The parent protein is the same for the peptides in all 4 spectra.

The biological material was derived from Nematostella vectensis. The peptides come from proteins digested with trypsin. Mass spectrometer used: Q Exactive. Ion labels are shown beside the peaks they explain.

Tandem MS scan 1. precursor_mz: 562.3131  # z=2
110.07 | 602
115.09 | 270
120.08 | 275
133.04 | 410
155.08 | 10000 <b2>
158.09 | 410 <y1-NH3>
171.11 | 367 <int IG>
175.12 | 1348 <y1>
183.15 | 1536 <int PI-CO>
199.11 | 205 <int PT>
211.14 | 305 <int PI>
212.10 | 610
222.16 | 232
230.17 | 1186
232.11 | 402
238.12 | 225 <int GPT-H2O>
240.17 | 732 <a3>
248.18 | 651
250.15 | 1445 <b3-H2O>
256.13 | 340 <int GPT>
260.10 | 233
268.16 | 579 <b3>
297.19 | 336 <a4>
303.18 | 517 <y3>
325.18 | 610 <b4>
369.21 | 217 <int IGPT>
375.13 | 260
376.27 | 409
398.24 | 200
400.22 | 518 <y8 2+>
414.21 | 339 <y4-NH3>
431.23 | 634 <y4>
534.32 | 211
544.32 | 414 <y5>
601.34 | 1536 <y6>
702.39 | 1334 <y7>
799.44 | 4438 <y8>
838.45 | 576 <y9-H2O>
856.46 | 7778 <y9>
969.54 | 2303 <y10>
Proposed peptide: GPIGPTGLQGAR
Confidence in the match: 99%

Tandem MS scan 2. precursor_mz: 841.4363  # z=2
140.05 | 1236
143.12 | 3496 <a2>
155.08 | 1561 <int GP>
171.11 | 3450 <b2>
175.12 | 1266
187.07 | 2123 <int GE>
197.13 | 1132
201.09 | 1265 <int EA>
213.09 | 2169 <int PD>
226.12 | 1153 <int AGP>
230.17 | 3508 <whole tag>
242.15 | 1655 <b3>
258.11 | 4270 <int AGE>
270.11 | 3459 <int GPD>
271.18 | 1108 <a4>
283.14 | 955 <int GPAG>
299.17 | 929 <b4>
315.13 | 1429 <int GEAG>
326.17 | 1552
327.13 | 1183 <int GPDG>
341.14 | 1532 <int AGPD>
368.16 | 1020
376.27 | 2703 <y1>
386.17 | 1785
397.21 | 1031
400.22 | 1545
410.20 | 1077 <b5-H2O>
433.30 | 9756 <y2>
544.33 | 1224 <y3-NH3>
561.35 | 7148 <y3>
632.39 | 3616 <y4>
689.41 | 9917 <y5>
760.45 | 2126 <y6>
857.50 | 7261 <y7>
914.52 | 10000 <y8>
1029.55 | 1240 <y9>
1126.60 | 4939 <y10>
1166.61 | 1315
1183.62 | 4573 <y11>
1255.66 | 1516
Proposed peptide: GIAGEAGPDGPAGAQGK[TMT6plex]
Confidence in the match: 99%

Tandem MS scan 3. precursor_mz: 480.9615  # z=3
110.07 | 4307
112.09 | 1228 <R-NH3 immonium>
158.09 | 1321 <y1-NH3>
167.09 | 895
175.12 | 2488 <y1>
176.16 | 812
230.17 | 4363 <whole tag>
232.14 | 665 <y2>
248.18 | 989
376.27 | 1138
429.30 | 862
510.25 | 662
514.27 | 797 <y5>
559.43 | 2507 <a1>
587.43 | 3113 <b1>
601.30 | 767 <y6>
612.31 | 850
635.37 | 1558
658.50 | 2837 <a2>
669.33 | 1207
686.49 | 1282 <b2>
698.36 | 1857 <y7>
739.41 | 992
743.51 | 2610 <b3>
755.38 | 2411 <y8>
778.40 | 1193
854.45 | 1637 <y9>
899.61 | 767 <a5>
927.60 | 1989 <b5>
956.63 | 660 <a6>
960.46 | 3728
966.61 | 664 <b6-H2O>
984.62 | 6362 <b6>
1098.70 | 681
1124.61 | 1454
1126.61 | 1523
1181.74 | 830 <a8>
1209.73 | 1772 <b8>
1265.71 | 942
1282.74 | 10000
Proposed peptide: [TMT6plex]-K[TMT6plex]VGPSGPQGR
Confidence in the match: 99%

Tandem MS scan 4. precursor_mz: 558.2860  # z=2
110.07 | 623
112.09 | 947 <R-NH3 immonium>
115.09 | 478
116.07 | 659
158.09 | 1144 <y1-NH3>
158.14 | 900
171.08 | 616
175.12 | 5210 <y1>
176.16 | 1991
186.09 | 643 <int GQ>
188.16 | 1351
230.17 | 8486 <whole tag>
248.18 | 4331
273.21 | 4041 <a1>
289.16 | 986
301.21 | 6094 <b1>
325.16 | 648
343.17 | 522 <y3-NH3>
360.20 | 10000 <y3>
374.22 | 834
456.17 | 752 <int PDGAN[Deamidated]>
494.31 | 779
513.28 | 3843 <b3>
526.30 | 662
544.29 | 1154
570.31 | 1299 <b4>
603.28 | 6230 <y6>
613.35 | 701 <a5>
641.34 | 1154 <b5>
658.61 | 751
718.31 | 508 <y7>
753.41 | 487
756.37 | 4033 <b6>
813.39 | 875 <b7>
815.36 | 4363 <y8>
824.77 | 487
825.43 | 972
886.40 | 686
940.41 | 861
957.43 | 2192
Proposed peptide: [TMT6plex]-APDGAN[Deamidated]GQR
Confidence in the match: 99%

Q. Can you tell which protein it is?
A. Fibrillar collagen NC1 domain-containing protein (NEMVEDRAFT_v1g240903, A7RV65).